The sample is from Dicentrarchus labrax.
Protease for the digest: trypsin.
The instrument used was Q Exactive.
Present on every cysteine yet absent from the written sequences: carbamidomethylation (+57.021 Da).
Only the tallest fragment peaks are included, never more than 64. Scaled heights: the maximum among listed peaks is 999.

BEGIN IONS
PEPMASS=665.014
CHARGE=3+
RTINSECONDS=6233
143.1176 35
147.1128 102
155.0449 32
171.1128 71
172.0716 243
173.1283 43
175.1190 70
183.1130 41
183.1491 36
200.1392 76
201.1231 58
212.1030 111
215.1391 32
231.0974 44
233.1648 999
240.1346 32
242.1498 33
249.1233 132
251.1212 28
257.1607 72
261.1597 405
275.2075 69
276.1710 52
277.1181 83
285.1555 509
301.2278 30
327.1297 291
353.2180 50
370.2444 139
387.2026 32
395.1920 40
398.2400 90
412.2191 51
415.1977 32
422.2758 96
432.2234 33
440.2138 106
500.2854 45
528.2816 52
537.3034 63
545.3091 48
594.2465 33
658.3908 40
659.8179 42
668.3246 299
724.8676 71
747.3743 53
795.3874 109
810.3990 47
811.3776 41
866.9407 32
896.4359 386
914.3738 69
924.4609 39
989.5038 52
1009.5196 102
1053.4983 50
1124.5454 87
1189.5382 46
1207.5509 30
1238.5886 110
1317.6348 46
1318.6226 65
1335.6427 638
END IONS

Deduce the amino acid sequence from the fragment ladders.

From precursor m/z 665.014 and charge 3+, the neutral mass comes to 1992.020 Da.

From the C-terminus, the y series, with water plus one proton (19.018) as its origin:
y1 147.1128: +128.0950 = K
y2 275.2075: +128.0947 = K
y3 422.2758: +147.0683 = F
y4 537.3034: +115.0276 = D
y6 795.3874: +258.0840 = a gap consistent with E + E
y7 896.4359: +101.0485 = T
y8 1009.5196: +113.0837 = L/I
y9 1124.5454: +115.0258 = D
y10 1238.5886: +114.0432 = N
y11 1335.6427: +97.0541 = P
Remaining mass between the last y ion and MH+: 657.38 = residues not identified by this step

b series (read from the N-terminus; start 1.007, a proton):
b2 261.1597: +260.1524 = a gap consistent with F + L/I
b? 545.3091: +284.1494 = a gap consistent with Q + R
b? 658.3908: +113.0817 = L/I

What the steps support is [gap 260.1524][gap 284.1494]LPNDLT[gap 258.0840]DFKK; they leave the rest open. Each L may be isoleucine.

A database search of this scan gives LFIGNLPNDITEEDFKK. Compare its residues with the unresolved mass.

LF weighs 260.152, for the gap of 260.1524.
IGN weighs 284.148, for the gap of 284.1494.
EE weighs 258.085, for the gap of 258.0840.
The whole peptide comes to 1992.020 Da, against 1992.020 measured.

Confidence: 0.99
Peak identities:
a2+	233.16
y11+	1335.64
int(IGN)	285.16
b2+	261.16
y7+	896.44
y11++	668.32
int(PND)	327.13
int(GN)	172.07
int(PN)	212.10
y10+	1238.59
y6+	795.39
int(LPND)	440.21
y8+	1009.52
y1+	147.11
y3+	422.28
int(IGNL)	398.24
y9+	1124.55
y12++	724.87
int(IG)	171.11
y2+	275.21
y11-NH3+	1318.62
y4+	537.30
b5-NH3+	528.28
int(FK)	276.17
b5+	545.31
y14++	810.40
y11-H2O+	1317.63
int(TE)	231.10
y11-NH3++	659.82
b6+	658.39
int(IG-CO)	143.12
int(FIGN)	432.22
int(IT)	215.14
y15++	866.94